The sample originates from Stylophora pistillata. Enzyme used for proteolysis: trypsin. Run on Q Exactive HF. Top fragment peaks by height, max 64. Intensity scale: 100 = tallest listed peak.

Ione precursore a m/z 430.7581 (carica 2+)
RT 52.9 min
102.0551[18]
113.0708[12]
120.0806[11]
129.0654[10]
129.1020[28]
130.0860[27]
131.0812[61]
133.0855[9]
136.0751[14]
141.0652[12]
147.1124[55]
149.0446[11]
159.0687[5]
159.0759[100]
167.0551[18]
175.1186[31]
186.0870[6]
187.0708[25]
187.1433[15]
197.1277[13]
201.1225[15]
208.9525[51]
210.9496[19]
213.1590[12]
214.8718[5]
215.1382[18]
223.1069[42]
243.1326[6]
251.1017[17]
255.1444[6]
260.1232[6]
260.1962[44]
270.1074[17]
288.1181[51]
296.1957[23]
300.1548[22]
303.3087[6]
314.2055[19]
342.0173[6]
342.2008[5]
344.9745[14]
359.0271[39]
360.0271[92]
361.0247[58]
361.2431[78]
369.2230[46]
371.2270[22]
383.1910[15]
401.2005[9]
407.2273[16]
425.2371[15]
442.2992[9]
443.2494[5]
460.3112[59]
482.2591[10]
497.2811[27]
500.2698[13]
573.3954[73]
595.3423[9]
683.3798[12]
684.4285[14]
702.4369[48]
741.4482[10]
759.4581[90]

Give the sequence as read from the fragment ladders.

Charge 2+ and m/z 430.7581 put the neutral mass of the precursor at 859.502 Da.

y series (read from the C-terminus; start 19.018, water plus a proton):
y1 147.1124: +128.0946 = K
y2 260.1962: +113.0838 = L/I
y3 361.2431: +101.0469 = T
y4 460.3112: +99.0681 = V
y5 573.3954: +113.0842 = L/I
y6 702.4369: +129.0415 = E
y7 759.4581: +57.0212 = G
From the last y ion to the whole peptide (MH+): 101.05 = T

The b-ion series, read from the N-terminus, with a start of 1.007 (one proton):
b2 159.0759: +158.0686 = a gap, perhaps A + S, or G + T
b3 288.1181: +129.0422 = E
b4 401.2005: +113.0824 = L/I
b5 500.2698: +99.0693 = V
Remaining mass between the last b ion and MH+ - H2O: 342.23 = an open gap

The peptide assignment is TGEIVTIK, for which the calculated mass is 859.501 Da. Note that the steps do not separate L from I.

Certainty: secure
Fragment assignments: 102.0551 -> immonium E | 129.1020 -> y1-H2O | 130.0860 -> y1-NH3 | 131.0812 -> a2 | 141.0652 -> b2-H2O | 147.1124 -> y1 | 159.0759 -> b2 | 187.0708 -> int. GE | 187.1433 -> int. TI-CO | 197.1277 -> int. TI-H2O | 201.1225 -> int. VT | 213.1590 -> int. IV | 215.1382 -> int. TI | 243.1326 -> int. EI | 260.1232 -> a3 | 260.1962 -> y2 | 270.1074 -> b3-H2O | 288.1181 -> b3 | 296.1957 -> int. IVT-H2O | 300.1548 -> int. GEI | 314.2055 -> int. IVT | 342.2008 -> int. EIV | 361.2431 -> y3 | 371.2270 -> y7-H2O^2+ | 383.1910 -> b4-H2O | 401.2005 -> b4 | 442.2992 -> y4-H2O | 443.2494 -> int. EIVT | 460.3112 -> y4 | 482.2591 -> b5-H2O | 500.2698 -> b5 | 573.3954 -> y5 | 684.4285 -> y6-H2O | 702.4369 -> y6 | 741.4482 -> y7-H2O | 759.4581 -> y7